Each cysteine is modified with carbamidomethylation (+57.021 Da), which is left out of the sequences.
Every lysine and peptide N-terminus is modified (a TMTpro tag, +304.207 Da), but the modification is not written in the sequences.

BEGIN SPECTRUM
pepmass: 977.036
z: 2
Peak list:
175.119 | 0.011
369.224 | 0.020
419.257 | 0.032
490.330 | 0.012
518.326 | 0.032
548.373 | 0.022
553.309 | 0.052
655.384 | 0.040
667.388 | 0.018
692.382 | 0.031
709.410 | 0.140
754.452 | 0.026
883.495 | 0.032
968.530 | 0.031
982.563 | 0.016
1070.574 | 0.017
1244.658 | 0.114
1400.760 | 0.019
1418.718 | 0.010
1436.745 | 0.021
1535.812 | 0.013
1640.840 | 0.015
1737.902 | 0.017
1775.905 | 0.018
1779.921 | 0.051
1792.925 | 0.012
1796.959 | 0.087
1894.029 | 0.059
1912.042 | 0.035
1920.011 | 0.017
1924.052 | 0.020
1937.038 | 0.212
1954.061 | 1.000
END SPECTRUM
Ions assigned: {"y1": 175.119, "y3": 369.224, "y5": 553.309, "y6": 709.410, "y9": 1070.574, "b1": 419.257, "b2": 518.326, "b3": 655.384, "b4": 754.452, "b5": 883.495, "b6": 982.563, "b8": 1244.658, "b9": 1400.760, "y6-NH3": 692.382, "y12-NH3": 1418.718, "a2": 490.330}
Candidate: NVHVEVFDRPSPPR (prob. 99%)
Chemical formula: C81[13C]7H138N24[15N]2O24
Explained intensity: 27%
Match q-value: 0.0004
From protein: Titin (TTN, A0A9F5I8Y1)
Species: Python bivittatus
Precursor neutral mass: 1952.057 Da

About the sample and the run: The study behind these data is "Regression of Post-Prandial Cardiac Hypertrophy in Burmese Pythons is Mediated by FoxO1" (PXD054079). The analysed material came from Python bivittatus. The sample: material: heart ventricle tissue; mixed: pooled feeding timepoints (TMT multiplex). Protease for the digest: trypsin. The instrument in this experiment was Q Exactive HF-X. Peaks come from MaxQuant's processed lists, in which most multiply charged fragments are given as 1+.